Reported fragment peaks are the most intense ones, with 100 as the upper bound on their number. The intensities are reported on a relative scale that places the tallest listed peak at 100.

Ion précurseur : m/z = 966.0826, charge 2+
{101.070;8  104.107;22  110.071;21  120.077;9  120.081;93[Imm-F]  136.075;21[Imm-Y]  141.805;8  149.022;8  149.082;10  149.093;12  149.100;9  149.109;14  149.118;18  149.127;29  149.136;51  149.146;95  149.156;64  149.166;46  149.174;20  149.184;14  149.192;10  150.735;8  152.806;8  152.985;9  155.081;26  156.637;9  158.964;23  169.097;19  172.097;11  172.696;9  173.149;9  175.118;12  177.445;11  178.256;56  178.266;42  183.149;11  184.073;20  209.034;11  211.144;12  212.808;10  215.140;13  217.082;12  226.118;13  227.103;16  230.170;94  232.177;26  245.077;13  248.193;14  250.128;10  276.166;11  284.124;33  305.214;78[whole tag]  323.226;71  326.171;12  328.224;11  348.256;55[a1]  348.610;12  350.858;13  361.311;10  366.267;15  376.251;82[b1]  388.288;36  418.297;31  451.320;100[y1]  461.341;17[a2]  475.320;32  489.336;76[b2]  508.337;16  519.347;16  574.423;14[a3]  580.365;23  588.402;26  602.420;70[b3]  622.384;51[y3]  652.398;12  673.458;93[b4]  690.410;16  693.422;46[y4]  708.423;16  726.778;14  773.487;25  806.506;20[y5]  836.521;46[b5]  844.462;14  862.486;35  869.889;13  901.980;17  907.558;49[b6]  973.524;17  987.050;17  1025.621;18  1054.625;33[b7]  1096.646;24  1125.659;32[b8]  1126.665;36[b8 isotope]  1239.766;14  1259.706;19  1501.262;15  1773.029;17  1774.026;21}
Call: (tmtpro)-ALLAYAFALAGNK(tmtpro)
Reliability: 0.99
Other contenders: none in contention
Chemical formula: C79[13C]14H149N17[15N]4O22
Calculated monoisotopic mass: 1930.1537 Da
Error: -1.6 ppm
Source protein: Pregnancy zone protein (Pzp, Q61838)
Residues: 1160-1172
Protein's organism: Mus musculus
Measured neutral mass: 1930.151 Da

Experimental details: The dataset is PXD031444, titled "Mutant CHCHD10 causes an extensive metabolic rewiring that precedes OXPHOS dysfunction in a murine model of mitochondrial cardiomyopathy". The analysed material came from Mus musculus. Recorded for this sample: material: heart. Enzyme: trypsin. Instrument: Orbitrap Fusion Lumos, HCD.